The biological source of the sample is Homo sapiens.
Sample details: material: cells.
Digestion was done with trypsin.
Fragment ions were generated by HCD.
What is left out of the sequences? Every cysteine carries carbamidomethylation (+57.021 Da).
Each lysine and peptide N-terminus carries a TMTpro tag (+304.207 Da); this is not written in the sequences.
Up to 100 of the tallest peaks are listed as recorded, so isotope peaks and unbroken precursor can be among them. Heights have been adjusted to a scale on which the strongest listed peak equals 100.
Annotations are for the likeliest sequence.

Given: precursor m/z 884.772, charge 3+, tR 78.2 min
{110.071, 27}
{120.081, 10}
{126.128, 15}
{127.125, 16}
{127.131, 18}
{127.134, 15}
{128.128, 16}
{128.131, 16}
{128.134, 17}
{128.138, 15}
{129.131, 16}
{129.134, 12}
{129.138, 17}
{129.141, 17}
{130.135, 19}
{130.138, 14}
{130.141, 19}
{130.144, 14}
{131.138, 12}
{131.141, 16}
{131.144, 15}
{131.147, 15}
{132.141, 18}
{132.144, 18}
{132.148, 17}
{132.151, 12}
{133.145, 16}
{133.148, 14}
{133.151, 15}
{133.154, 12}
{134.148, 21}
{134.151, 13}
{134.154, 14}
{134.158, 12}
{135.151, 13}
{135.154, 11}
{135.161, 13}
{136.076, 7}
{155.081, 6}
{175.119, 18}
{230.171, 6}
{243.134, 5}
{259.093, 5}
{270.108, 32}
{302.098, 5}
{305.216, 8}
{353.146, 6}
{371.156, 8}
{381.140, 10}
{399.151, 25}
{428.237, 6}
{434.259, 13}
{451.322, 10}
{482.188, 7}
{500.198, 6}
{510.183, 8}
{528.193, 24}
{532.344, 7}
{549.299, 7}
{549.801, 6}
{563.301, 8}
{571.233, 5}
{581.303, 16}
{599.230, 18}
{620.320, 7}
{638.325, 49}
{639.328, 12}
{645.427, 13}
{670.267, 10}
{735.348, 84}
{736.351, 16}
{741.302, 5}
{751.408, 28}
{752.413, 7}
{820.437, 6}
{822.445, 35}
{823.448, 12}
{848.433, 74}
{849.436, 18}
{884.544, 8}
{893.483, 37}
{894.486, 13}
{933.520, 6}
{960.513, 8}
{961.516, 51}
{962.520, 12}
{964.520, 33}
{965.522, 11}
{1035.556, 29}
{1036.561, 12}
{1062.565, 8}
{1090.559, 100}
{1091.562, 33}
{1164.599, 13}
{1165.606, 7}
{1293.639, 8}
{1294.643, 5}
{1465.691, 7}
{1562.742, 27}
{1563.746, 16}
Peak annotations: 120.081 [Imm-F]; 126.128 [reporter ion]; 127.125 [reporter ion]; 127.131 [reporter ion]; 127.134 [reporter ion]; 128.128 [reporter ion]; 128.131 [reporter ion]; 128.134 [reporter ion]; 128.138 [reporter ion]; 129.131 [reporter ion]; 129.134 [reporter ion]; 129.138 [reporter ion]; 129.141 [reporter ion]; 130.135 [reporter ion]; 130.138 [reporter ion]; 130.141 [reporter ion]; 130.144 [reporter ion]; 131.138 [reporter ion]; 131.141 [reporter ion]; 131.144 [reporter ion]; 131.147 [reporter ion]; 132.141 [reporter ion]; 132.144 [reporter ion]; 132.148 [reporter ion]; 132.151 [reporter ion]; 133.145 [reporter ion]; 133.148 [reporter ion]; 133.151 [reporter ion]; 133.154 [reporter ion]; 134.148 [reporter ion]; 134.151 [reporter ion]; 134.154 [reporter ion]; 134.158 [reporter ion]; 135.151 [reporter ion]; 135.154 [reporter ion]; 135.161 [reporter ion]; 155.081 [internal PG]; 175.119 [y1]; 243.134 [internal LE]; 259.093 [internal EE]; 270.108 [internal PGD]; 302.098 [internal EGD]; 305.216 [cleaved tag]; 399.151 [internal EPGD]; 434.259 [b1]; 528.193 [internal PGDEE]; 563.301 [b2]; 581.303 [y5]; 599.230 [internal PGDEEA]; 620.320 [b3]; 638.325 [y6]; 639.328 [y6 isotope]; 735.348 [b4]; 736.351 [b4 isotope]; 751.408 [y7]; 752.413 [y7 isotope]; 820.437 [a5]; 822.445 [y8]; 823.448 [y8 isotope]; 848.433 [b5]; 849.436 [b5 isotope]; 893.483 [y9]; 894.486 [y9 isotope]; 933.520 [a6]; 961.516 [b6]; 962.520 [b6 isotope]; 964.520 [y10]; 965.522 [y10 isotope]; 1035.556 [y11]; 1036.561 [y11 isotope]; 1062.565 [a7]; 1090.559 [b7]; 1091.562 [b7 isotope]; 1164.599 [y12]; 1165.606 [y12 isotope]; 1293.639 [y13]; 1294.643 [y13 isotope]; 1465.691 [y15]; 1562.742 [y16]; 1563.746 [y16 isotope]
Putative IDs:
1) EEGDLLEPGDEEAAAALGGTFTR | secure
Modified residues: only the fixed ones
Formula: C107[13C]7H179N27[15N]2O43
Calculated monoisotopic mass: 2651.2887 Da
Share of listed intensity explained: 90%
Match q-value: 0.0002
Protein: Ankyrin repeat domain-containing protein 13C (ANKRD13C, Q8N6S4)
Residues the ladder does not order: G9-D10, G19-T22